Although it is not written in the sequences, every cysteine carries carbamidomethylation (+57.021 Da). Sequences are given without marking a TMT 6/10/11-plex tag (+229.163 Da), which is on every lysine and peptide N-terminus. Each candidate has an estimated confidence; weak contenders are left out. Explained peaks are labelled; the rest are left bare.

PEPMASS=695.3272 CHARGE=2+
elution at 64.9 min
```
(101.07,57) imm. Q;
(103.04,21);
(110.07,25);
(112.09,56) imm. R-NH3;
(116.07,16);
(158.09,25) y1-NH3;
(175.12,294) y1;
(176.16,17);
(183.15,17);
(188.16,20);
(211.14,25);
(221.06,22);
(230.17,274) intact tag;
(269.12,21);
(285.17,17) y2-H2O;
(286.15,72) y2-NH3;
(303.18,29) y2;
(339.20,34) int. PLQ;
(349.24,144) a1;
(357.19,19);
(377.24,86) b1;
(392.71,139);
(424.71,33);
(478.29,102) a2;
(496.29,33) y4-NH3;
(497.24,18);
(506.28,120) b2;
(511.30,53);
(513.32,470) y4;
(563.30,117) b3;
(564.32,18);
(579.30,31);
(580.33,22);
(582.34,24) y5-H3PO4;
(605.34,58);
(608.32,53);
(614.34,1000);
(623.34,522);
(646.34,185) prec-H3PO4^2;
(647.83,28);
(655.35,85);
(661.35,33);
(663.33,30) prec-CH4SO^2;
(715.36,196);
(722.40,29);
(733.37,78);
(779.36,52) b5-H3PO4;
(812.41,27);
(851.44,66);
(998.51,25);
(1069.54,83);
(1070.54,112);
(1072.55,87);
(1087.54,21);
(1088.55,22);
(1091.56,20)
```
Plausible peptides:
#1 FEGM[Oxidation]S[Phospho]PLQR (very high)
PTMs: oxidation on M4 and phosphorylation on S5
Elemental formula: C54[13C]4H94N14[15N]O20PS
Error: +2.6 ppm
Backbone bonds with an ion: 6 of 8
Source protein: BolA-like protein 1 (Bola1, Q9D8S9)
Location: 77-85
Precursor neutral mass: 1388.640 Da
Residues whose order the peaks leave open: M4-S5, P6-L7

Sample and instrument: The origin of the sample is Mus musculus. Digestion of the proteins employed trypsin. Fragmentation method: HCD.